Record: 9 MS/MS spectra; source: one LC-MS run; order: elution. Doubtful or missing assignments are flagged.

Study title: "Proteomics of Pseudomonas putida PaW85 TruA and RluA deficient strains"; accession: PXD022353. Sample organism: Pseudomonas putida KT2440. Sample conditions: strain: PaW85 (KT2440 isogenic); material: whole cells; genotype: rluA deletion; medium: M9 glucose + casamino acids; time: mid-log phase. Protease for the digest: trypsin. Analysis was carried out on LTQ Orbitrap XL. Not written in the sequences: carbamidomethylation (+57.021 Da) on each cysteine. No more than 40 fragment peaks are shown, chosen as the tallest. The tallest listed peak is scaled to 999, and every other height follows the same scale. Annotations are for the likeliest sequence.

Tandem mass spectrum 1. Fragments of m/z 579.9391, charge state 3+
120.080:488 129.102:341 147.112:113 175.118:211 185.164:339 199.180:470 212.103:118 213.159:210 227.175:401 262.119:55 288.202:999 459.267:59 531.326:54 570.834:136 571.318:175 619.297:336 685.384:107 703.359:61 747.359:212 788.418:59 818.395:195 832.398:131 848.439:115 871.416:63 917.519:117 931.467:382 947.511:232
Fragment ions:
* 175.12 = y1
* 459.27 = y4
* 619.30 = y5
* 747.36 = y6
* 818.40 = y7
* 262.12 = b2
* 120.08 = immonium F
Proposed peptide: FNALEDTQAQCANVR at M+1
Estimated confidence: strong
Elemental formula: C71H113N23O26S
Backbone bonds with an ion: 6 of 14

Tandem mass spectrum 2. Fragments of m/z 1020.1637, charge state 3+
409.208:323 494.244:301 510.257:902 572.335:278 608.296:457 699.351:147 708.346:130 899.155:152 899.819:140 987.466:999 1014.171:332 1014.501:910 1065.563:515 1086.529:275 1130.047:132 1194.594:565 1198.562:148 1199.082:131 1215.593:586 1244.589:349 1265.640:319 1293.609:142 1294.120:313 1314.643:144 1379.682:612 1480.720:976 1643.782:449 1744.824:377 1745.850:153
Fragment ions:
* 409.21 = y3
* 510.26 = y4
* 1065.56 = y9
* 1194.59 = y10
* 1265.64 = y11
* 1379.68 = y12
* 1480.72 = y13
* 1643.78 = y14
* 1744.82 = y15
* 1293.61 = y23++
* 572.34 = b6
* 987.47 = b10
* 494.24 = b10++
* 1086.53 = b11
* 1215.59 = b12
* 608.30 = b12++
* 1314.64 = b13
* 708.35 = b14++
* 1198.56 = b12-NH3
* 699.35 = b14-H2O++
* 1014.17 = parent-H2O+++
* 1014.50 = parent-NH3+++
* 1294.12 = y23++ isotope
Proposed peptide: VTGSKVN(deam)GNEVEVTYTNAEGEQKITFDK
Estimated confidence: moderate
Competing matches: VTGSKVNGN(deam)EVEVTYTNAEGEQKITFDK, very weak

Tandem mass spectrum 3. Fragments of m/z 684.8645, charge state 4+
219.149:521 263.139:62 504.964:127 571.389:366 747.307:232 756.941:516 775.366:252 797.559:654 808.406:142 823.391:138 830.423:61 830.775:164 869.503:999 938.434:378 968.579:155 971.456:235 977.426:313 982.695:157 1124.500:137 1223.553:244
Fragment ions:
* 869.50 = y8
* 968.58 = y9
* 756.94 = y14++
* 504.96 = y14+++
* 830.42 = y23+++
* 775.37 = b7
* 938.43 = b8
* 1223.55 = b11
* 219.15 = a2
Proposed peptide: VFADRADYLGDPAFTKVPVDQLVAK at M+1
Estimated confidence: strong
Elemental formula: C126H195N31O37
Backbone bonds with an ion: 6 of 24

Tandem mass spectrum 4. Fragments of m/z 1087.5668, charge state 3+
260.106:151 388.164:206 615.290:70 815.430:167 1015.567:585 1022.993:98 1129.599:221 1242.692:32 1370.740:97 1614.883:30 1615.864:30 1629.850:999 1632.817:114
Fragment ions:
* 815.43 = y8
* 1015.57 = y10
Proposed peptide: LEGWLGRVFQAEDQ(deam)SLLSITTVPNTISAGR at M+1
Estimated confidence: very weak
Competing matches: LEGWLGRVFQ(deam)AEDQSLLSITTVPNTISAGR at M+1, very weak; LEGWLGRVFQAEDQSLLSITTVPNTISAGR at M+2, very weak

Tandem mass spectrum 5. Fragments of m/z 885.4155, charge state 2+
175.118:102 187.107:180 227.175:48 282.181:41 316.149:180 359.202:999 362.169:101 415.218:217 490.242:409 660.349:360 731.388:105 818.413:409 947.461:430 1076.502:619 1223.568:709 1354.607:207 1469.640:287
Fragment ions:
* 175.12 = y1
* 359.20 = y3
* 490.24 = y4
* 660.35 = y6
* 731.39 = y7
* 818.41 = y8
* 947.46 = y9
* 1076.50 = y10
* 1223.57 = y11
* 1354.61 = y12
* 1469.64 = y13
* 187.11 = b2
* 415.22 = b4
* 282.18 = b3-H2O
* 316.15 = internal-SLD
Proposed peptide: VSLDMFEESAGLMPSR at M+1
Estimated confidence: very strong
Elemental formula: C75H121N19O26S2
Backbone bonds with an ion: 12 of 15

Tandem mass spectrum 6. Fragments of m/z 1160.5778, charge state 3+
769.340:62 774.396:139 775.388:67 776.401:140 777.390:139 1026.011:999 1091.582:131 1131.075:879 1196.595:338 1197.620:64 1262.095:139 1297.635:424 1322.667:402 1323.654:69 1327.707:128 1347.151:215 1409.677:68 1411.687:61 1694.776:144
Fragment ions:
* 1322.67 = y13
* 1409.68 = y14
* 1026.01 = y20++
* 1131.08 = y22++
* 1196.60 = y23++
* 1297.64 = y25++
* 1347.15 = y26++
* 769.34 = b8-NH3
* 1411.69 = b14-NH3
Proposed peptide: VGSNTAQQVAMMPIPQAMTLSPHSGPMAALSQAR at M+1
Estimated confidence: weak

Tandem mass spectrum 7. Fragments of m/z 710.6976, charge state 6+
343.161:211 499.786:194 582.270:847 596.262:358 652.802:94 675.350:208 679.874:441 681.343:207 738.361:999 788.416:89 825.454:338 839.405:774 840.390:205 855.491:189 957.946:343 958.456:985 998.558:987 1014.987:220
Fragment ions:
* 675.35 = y6
* 788.42 = y7
* 998.56 = y9
* 499.79 = y9++
* 679.87 = y12++
* 343.16 = internal-DIN
Proposed peptide: AIALSVDPVDSHHKWIDDINETQNTVVNFPIIADADRK at M+2
Estimated confidence: weak
Competing matches: AIALSVDPVDSHHKWIDDINETQN(deam)TVVNFPIIADADRK at M+1, very weak; AIALSVDPVDSHHKWIDDIN(deam)ETQNTVVNFPIIADADRK at M+1, very weak

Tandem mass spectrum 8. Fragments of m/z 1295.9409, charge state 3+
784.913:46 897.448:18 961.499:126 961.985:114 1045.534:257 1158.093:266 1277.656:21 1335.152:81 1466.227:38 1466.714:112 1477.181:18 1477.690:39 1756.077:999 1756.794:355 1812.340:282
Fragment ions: -
Proposed peptide: unidentified

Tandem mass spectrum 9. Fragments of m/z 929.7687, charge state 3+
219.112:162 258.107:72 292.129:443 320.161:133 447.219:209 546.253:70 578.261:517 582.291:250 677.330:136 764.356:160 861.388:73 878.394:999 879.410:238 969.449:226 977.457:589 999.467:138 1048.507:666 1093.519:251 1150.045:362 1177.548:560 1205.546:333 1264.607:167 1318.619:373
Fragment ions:
* 447.22 = y4
* 578.26 = y5
* 677.33 = y6
* 764.36 = y7
* 878.39 = y8
* 977.46 = y9
* 1048.51 = y10
* 1177.55 = y11
* 219.11 = b2
* 320.16 = b3
* 546.25 = b5
* 1205.55 = b11
* 1318.62 = b12
* 861.39 = y8-NH3
* 999.47 = y18-H2O++
* 969.45 = b9-H2O
* 258.11 = internal-QE
* 292.13 = internal-YQ
Proposed peptide: FATPEPQDTFALYQEAVNSVMNGEK at M+1
Estimated confidence: very strong
Elemental formula: C123H184N30O42S
Backbone bonds with an ion: 13 of 24